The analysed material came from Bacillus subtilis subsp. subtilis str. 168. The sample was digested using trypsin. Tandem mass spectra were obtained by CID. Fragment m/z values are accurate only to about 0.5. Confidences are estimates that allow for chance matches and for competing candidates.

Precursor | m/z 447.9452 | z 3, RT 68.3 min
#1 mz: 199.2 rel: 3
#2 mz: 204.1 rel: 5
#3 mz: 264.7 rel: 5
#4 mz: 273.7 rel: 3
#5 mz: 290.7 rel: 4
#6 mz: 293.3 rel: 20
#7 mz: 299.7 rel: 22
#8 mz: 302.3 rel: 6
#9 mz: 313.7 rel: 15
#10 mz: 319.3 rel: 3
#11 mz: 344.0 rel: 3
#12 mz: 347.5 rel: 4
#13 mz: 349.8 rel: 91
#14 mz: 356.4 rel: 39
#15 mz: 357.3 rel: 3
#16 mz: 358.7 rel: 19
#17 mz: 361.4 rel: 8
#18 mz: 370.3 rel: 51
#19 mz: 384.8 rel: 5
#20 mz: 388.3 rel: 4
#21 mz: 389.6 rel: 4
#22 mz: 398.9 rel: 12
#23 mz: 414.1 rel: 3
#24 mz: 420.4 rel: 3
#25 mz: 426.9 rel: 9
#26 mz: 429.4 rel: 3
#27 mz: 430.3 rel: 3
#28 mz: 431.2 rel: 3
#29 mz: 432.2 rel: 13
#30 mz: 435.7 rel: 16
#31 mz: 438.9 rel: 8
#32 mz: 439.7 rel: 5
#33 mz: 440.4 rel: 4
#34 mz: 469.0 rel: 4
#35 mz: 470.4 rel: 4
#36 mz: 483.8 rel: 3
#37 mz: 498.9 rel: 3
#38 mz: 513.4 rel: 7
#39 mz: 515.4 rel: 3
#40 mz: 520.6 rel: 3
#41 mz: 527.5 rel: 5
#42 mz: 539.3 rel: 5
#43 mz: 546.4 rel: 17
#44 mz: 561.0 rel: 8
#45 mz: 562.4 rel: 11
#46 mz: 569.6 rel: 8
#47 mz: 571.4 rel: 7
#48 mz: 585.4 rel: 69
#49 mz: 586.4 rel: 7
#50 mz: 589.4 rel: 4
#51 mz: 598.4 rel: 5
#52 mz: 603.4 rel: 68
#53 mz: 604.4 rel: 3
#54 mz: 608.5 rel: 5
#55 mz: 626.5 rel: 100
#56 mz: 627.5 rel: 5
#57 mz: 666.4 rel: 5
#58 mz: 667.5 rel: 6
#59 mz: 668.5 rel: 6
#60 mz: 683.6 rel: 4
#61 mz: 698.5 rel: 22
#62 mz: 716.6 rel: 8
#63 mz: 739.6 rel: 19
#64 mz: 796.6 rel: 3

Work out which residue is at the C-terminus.
Lysine, K.

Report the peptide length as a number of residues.
It has 14 residues.

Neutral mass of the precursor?
Taking the proton mass 1.00728 off the m/z and then multiplying by 3 gives 1340.814 Da.

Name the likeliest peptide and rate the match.
SLRIGVIGTGAIGK
Posterior probability: 99%

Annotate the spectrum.
| m/z | ion |
|---|---|
| 204.1 | y2 |
| 293.3 | y7-H2O^2 |
| 302.3 | y7^2 |
| 313.7 | b6^2 |
| 349.8 | y8-H2O^2 |
| 358.7 | y8^2 |
| 361.4 | b7-H2O^2 |
| 370.3 | b7^2 or y4-H2O |
| 388.3 | y4 |
| 398.9 | b8^2 |
| 470.4 | b4 |
| 513.4 | b11^2 |
| 527.5 | b5 |
| 546.4 | y6 |
| 561.0 | b12-H2O^2 |
| 562.4 | y12-H2O^2 |
| 571.4 | y12^2 |
| 603.4 | y7 |
| 604.4 | y7 13C |
| 626.5 | b6 |
| 627.5 | b6 13C |
| 698.5 | y8-H2O |
| 739.6 | b7 |
| 796.6 | b8 |

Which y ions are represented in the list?
y2, y4, y6, y7, y8 and y12.

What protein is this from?
Inositol 2-dehydrogenase/D-chiro-inositol 3-dehydrogenase (iolG, P26935), residues 2 to 15.

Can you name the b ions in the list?
b4, b5, b6, b7, b8 and b11.

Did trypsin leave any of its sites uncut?
The chain stayed uncut after R3, which makes 1.